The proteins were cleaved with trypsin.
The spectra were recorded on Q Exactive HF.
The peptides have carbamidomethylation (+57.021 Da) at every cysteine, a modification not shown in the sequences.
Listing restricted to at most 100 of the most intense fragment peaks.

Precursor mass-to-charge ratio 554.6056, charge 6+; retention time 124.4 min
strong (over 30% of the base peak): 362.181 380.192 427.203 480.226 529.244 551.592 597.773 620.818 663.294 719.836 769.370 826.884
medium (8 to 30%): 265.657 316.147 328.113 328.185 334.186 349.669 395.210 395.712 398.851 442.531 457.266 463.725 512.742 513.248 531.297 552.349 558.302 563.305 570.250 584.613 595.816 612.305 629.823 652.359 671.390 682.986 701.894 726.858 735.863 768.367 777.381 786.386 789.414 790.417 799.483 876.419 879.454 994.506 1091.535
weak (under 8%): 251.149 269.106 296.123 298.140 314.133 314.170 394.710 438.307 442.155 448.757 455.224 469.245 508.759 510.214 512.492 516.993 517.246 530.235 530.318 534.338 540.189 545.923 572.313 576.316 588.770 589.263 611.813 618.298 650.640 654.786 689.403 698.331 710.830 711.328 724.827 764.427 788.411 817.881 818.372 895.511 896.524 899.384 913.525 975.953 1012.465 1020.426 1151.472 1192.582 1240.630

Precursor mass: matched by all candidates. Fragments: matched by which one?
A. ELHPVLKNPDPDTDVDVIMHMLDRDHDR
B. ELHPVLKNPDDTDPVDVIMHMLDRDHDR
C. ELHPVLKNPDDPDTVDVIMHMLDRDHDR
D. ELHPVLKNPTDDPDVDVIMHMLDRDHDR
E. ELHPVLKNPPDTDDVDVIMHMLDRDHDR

C, i.e. ELHPVLKNPDDPDTVDVIMHMLDRDHDR.

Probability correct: 0.99
Annotation: y3+ (427.203), y5+ (698.331), y5++ (349.669), y7++ (463.725), y8++ (529.244), y9++ (597.773), y9+++ (398.851), y10++ (663.294), y10+++ (442.531), y11++ (719.836), y11+++ (480.226), y12++ (769.370), y12+++ (513.248), y13++ (826.884), y13+++ (551.592), y14++ (876.419), y14+++ (584.613), y15+++ (618.298), b3+ (380.192), b5+ (576.316), b6+ (689.403), b10++ (572.313), b11++ (629.823), b13++ (735.863), b14++ (786.386), y9-H2O++ (588.770), y9-NH3++ (589.263), y10-NH3++ (654.786), y11-H2O++ (710.830), y11-NH3++ (711.328), y13-H2O++ (817.881), y13-NH3++ (818.372), b3-H2O+ (362.181), b5-H2O+ (558.302), b6-H2O+ (671.390), b7-H2O+ (799.483), b8-H2O+ (913.525), b8-H2O++ (457.266), b10-H2O++ (563.305), b11-H2O+ (1240.630), b11-H2O++ (620.818), b13-H2O++ (726.858), b14-H2O++ (777.381), LH internal (251.149), MH internal (269.106), PDT-H2O internal (296.123), DTV-H2O internal (298.140), PDT internal (314.133), VDV internal (314.170), DTV internal (316.147), PDD internal (328.113), DVI internal (328.185), HPV internal (334.186), PVLK internal (438.307), NPDD internal (442.155), KNPD internal (455.224), PDDPD internal (540.189), PVLKN internal (552.349)